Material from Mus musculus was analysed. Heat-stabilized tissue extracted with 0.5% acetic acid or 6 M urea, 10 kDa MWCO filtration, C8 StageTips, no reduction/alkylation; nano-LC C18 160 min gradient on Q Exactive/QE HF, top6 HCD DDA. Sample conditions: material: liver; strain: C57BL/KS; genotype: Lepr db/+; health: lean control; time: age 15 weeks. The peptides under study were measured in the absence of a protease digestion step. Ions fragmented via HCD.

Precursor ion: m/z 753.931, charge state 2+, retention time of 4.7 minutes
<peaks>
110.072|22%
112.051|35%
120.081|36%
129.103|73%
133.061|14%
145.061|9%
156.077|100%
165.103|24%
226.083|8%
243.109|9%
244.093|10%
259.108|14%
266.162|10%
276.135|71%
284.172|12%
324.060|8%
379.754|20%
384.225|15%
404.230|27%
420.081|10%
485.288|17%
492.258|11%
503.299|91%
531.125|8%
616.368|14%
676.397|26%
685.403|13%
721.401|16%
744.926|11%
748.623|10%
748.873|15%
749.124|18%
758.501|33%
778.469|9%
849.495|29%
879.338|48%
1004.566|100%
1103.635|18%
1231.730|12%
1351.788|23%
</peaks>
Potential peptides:
#1 FQKVPEHKTKKH (99%)
Modifications: none
Molecular formula: C69H111N21O17
Theoretical neutral mass: 1505.8467 Da
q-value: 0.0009
Identified fragments: 110.072 [imm(H)]; 120.081 [imm(F)]; 156.077 [y1]; 259.108 [b2-NH3]; 266.162 [y2-H2O]; 276.135 [b2]; 284.172 [y2]; 404.230 [b3]; 485.288 [b4-H2O]; 492.258 [PEHK internal]; 503.299 [b4]; 616.368 [y10++]; 676.397 [b11++]; 721.401 [PEHKTK internal]; 744.926 [precursor-H2O++]; 778.469 [y6]; 1004.566 [y8]; 1103.635 [y9]; 1231.730 [y10]; 1351.788 [b11]